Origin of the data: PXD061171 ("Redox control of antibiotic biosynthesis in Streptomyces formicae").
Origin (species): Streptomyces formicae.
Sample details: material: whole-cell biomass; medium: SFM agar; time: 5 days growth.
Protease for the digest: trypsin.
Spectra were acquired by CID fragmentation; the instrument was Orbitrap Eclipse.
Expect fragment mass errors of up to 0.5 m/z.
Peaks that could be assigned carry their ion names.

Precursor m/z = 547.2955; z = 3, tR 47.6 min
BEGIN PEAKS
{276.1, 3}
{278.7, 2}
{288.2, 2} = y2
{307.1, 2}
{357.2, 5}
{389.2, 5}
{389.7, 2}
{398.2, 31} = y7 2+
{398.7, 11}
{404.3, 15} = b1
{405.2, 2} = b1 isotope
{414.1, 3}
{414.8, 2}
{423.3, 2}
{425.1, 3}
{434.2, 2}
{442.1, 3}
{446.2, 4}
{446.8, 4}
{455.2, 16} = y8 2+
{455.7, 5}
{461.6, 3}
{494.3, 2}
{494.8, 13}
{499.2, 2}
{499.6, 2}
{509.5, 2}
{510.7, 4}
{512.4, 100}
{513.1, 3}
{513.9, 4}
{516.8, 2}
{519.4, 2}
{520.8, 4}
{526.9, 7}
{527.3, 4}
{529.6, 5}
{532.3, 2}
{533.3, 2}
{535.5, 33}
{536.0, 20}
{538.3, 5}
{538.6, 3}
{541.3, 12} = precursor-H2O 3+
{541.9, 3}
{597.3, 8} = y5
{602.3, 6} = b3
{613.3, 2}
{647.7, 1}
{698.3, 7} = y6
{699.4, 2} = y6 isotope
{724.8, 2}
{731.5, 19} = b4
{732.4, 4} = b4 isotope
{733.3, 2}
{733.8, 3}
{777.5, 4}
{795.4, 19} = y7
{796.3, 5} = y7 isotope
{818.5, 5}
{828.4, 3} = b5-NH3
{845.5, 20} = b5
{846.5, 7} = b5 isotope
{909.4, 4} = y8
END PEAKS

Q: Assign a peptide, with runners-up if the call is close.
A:
1. [+304.2071]-VPTENPTGDHLR (confidence 99%)

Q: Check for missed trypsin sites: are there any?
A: None present.